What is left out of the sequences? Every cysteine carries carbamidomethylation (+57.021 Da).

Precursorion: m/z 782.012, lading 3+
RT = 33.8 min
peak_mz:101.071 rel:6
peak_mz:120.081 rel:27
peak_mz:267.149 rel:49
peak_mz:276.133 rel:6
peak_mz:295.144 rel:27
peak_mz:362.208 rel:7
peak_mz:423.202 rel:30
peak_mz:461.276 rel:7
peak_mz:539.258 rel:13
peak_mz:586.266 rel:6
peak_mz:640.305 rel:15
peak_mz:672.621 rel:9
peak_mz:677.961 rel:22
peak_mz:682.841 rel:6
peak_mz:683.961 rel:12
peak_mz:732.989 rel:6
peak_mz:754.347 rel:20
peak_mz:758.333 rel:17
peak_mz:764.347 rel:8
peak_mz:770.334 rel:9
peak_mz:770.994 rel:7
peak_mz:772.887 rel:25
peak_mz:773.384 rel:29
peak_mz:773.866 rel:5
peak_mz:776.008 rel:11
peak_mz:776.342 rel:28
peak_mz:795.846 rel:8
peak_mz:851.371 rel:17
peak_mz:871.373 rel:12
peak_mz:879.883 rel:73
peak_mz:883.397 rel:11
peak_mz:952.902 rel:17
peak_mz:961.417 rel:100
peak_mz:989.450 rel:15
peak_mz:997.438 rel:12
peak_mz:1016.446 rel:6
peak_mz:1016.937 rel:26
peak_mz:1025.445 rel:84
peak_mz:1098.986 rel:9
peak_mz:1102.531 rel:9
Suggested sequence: FFQYGWRCTTNENTYSNR
Chance of being right: 0.99
Molecular formula: C103H142N30O32S | Share of listed intensity explained: 80%
Fragment ions: 961.42: y15^2, 1025.45: y16^2, 879.88: y14^2, 267.15: a2, 423.20: b3, 776.34: precursor-NH3^3, 120.08: imm(F), 295.14: b2, 1016.94: y16-NH3^2, 754.35: y6, 851.37: y13^2, 952.90: y15-NH3^2, 758.33: y12^2, 640.31: y5, 539.26: y4, 871.37: y14-NH3^2, 997.44: y8, 683.96: y16^3, 776.01: precursor-H2O^3, 883.40: y7, 1098.99: y17^2, 795.85: b12^2, 101.07: imm(Q), 276.13: int(FQ), 586.27: b4, 732.99: y17^3, 1016.45: y16-H2O^2

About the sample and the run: Sample details: run type: standard. The fragmentation method was HCD. Sample: chemically synthesised peptides.